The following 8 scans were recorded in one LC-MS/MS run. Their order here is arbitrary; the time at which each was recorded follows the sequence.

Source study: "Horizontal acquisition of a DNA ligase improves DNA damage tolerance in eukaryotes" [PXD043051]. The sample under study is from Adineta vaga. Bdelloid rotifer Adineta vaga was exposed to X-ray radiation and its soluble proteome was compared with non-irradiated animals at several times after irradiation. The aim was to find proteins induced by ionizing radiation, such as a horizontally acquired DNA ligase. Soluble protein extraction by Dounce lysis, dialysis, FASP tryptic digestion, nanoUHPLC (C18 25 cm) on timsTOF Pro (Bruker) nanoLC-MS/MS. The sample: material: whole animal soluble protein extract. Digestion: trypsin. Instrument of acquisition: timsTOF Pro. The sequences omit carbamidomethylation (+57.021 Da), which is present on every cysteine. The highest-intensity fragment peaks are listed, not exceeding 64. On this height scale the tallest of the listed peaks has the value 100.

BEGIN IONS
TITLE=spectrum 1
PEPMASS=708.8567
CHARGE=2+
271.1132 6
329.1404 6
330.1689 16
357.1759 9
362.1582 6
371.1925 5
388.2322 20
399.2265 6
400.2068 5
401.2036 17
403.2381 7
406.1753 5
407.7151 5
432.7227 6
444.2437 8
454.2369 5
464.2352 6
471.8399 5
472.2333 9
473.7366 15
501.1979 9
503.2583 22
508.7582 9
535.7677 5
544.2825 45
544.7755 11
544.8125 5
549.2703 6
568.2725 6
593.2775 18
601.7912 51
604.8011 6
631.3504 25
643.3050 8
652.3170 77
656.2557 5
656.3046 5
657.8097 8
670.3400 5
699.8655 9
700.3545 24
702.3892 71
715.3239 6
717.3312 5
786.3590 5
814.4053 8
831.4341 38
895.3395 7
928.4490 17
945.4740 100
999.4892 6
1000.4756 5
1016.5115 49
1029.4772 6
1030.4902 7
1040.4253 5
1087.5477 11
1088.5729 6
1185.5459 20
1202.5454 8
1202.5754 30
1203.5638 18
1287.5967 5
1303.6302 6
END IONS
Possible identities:
1. ITDAANEAKDNVR | 99%
Fragment assignments:
330.17 b3
388.23 y3
401.20 b4
444.24 a5
454.24 b5-H2O
464.24 y8-H2O++
472.23 b5
503.26 y4
508.76 y9++
535.77 y10-NH3++
544.28 y10++
568.27 b6-H2O
593.28 y11-NH3++
601.79 y11++
631.35 y5
643.31 y12-H2O++
652.32 y12++
700.35 parent-NH3++
702.39 y6
715.32 b7
786.36 b8
814.41 y7-NH3
831.43 y7
928.45 y8-NH3
945.47 y8
999.49 y9-NH3
1016.51 y9
1029.48 b10
1087.55 y10
1185.55 y11-NH3
1202.58 y11
1303.63 y12
Eluted at 13.4 min

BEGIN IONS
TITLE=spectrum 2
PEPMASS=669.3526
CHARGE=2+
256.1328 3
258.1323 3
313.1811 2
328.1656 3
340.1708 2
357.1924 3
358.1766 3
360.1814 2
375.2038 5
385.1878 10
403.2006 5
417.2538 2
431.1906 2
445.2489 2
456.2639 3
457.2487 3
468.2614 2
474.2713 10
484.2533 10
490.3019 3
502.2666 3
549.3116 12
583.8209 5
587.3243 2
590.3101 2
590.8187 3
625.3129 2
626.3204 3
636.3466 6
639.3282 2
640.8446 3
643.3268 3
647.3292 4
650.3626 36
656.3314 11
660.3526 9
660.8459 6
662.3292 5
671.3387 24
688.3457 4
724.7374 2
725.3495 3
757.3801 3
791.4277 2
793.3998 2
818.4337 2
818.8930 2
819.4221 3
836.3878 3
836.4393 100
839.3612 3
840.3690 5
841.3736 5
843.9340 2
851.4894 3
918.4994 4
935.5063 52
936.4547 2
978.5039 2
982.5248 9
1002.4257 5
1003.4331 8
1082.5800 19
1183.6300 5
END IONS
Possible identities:
1. GPTFVWTFNLR | 99%
Fragment assignments:
256.13 b3
375.20 a4
385.19 b4-H2O
403.20 b4
468.26 y7++
474.27 a5
484.25 b5-H2O
502.27 b5
549.31 y4
640.84 y10++
650.36 y5
660.35 parent-H2O++
660.85 parent-NH3++
688.35 b6
818.43 y6-H2O
819.42 y6-NH3
836.44 y6
918.50 y7-NH3
935.51 y7
936.45 b8
1082.58 y8
1183.63 y9
Eluted at 79.8 min

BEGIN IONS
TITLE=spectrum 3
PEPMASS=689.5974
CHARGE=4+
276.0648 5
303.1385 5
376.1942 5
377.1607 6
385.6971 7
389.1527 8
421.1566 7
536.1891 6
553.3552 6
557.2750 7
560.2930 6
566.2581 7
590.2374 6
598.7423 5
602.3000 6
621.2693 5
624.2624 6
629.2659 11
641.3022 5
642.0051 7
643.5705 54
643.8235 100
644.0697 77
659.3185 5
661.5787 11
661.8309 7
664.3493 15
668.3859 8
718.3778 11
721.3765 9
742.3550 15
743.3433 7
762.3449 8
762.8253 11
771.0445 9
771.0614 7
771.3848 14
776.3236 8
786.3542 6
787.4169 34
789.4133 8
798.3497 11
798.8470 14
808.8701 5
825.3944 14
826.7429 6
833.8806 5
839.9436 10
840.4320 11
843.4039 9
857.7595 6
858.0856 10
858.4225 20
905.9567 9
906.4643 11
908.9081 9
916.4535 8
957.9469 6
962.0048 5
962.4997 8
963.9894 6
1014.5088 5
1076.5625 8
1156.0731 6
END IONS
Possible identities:
1. LAPYCDLIMTHLLTCLGDDKLHR | 99%
Fragment assignments:
553.36 y4
557.28 y9++
560.29 y14+++
643.57 y21++++
643.82 y21++++ isotope
644.07 y21++++ 2nd isotope
664.35 y11++
668.39 y5
771.04 y19+++
771.38 b13++
789.41 y13++
825.39 y20+++
839.94 y14++
840.43 y7
857.76 y21+++
962.00 y16++
962.50 y16++ isotope
1156.07 y19++
Eluted at 81.8 min

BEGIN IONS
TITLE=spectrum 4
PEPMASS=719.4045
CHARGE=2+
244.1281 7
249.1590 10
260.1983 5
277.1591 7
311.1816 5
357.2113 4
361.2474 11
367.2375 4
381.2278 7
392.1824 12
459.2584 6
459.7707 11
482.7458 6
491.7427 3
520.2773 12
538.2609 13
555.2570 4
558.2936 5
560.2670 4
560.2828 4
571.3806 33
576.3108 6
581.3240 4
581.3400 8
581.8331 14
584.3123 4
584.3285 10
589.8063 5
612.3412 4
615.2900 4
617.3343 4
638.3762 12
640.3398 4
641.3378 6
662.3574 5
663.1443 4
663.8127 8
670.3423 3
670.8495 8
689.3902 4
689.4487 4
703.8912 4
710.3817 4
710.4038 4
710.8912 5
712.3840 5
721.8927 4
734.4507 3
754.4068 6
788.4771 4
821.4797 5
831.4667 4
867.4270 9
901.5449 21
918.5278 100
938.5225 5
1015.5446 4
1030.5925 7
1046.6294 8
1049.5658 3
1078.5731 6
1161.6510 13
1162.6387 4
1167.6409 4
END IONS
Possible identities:
1. YLDKPSYPLTIK | 99%
Fragment assignments:
244.13 internal DK
249.16 a2
260.20 y2
277.16 b2
361.25 y3
392.18 b3
459.77 y8++
482.75 b8++
520.28 b4
558.29 internal PSYPL
571.38 y5
581.32 y10++
589.81 b10++
617.33 b5
710.40 parent-H2O++
710.89 parent-NH3++
734.45 y6
821.48 y7
867.43 b7
918.53 y8
1046.63 y9
1161.65 y10
Eluted at 44.2 min

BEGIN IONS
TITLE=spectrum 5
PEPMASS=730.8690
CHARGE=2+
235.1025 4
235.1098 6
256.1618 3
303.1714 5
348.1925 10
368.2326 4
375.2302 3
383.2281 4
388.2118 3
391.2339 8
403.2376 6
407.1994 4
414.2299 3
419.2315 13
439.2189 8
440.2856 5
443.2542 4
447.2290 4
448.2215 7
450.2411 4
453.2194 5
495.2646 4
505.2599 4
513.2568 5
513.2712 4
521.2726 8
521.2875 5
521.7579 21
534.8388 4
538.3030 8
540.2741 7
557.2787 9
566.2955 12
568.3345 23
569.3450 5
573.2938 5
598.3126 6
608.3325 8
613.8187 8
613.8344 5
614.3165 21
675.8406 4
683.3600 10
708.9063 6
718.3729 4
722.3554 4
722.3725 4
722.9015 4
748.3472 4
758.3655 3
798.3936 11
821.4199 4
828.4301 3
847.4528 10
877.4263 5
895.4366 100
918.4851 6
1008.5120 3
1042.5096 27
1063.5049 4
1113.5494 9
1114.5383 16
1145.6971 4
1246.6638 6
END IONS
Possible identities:
1. YAIAFPDDGAHKR | 99%
Fragment assignments:
235.11 b2
348.19 b3
391.23 a4
403.24 internal AIAF
419.23 b4
439.22 y8-H2O++
448.22 y8++
521.76 y9++
538.30 a5
557.28 y10++
566.30 b5
568.33 y5
613.82 y11++
683.36 y6
722.36 parent-NH3++
798.39 y7
877.43 y8-H2O
895.44 y8
1042.51 y9
1113.55 y10
Eluted at 30.0 min

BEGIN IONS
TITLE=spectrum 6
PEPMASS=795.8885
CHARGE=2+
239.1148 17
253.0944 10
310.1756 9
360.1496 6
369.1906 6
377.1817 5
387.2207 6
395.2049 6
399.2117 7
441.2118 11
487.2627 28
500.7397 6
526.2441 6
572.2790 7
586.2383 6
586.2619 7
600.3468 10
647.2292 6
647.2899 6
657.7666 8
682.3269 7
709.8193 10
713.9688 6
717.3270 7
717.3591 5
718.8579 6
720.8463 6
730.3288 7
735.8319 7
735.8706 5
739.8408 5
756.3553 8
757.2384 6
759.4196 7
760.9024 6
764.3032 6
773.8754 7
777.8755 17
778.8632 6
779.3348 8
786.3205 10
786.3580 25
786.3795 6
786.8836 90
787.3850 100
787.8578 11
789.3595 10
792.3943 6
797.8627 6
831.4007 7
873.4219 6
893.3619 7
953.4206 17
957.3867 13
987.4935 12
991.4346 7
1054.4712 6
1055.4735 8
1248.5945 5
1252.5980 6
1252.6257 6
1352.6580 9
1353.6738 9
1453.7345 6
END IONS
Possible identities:
1. HTTTYCQVLTPNR | 99%
Fragment assignments:
239.11 b2
369.19 y3-NH3
441.21 b4
487.26 y4
586.26 b5-H2O
600.35 y5
718.86 y12-NH3++
764.30 b6
786.88 parent-H2O++
787.39 parent-NH3++
987.49 y8
991.43 b8
1352.66 y11
1453.73 y12
Eluted at 24.3 min

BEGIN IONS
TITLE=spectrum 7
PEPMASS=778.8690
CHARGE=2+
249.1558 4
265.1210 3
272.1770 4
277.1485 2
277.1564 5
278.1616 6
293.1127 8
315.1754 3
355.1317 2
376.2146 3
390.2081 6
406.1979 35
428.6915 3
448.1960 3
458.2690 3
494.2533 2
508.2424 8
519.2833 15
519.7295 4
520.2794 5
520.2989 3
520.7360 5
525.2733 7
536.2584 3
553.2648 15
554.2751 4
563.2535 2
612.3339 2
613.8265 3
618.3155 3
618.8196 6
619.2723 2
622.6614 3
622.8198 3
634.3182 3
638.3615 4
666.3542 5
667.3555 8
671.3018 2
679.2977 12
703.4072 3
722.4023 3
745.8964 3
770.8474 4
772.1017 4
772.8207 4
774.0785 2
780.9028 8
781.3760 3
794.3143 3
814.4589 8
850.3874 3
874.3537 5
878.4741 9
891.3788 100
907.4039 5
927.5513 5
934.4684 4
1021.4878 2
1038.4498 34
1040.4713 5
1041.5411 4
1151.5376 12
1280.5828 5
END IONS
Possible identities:
1. IYELFPDCACLR | 99%
Fragment assignments:
249.16 a2
265.12 internal YE-CO
277.16 b2
293.11 internal YE
406.20 b3
519.28 b4
519.73 y8++
553.26 internal YELF
666.35 b5
679.30 y5
794.31 y6
874.35 y7-NH3
891.38 y7
1038.45 b8
1151.54 y9
1280.58 y10
Eluted at 69.0 min

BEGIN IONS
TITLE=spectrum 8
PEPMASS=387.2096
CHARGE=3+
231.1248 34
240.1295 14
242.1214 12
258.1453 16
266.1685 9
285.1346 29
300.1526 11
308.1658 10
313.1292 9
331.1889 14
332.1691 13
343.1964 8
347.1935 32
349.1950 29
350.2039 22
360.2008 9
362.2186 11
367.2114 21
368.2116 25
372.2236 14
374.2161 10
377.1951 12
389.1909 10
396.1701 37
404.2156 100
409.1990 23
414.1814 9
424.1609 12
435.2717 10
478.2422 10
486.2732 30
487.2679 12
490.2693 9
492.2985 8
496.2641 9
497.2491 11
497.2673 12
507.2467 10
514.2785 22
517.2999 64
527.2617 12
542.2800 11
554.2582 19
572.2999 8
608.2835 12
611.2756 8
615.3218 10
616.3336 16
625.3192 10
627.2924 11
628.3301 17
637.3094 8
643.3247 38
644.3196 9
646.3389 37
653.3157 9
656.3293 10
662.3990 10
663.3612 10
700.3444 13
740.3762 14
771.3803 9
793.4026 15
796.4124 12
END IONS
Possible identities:
1. TKHFELGAEK | 99%
Fragment assignments:
258.15 y2-H2O
285.13 internal HF
347.19 y3
349.20 b3-H2O
367.21 b3
396.17 internal HFE-H2O
404.22 y4
414.18 internal HFE
496.26 b4-H2O
497.25 b4-NH3
507.25 b9++
514.28 b4
517.30 y5
527.26 internal HFEL
625.32 b5-H2O
628.33 y6-H2O
643.32 b5
646.34 y6
793.40 y7
796.41 b7-NH3
Eluted at 7.6 min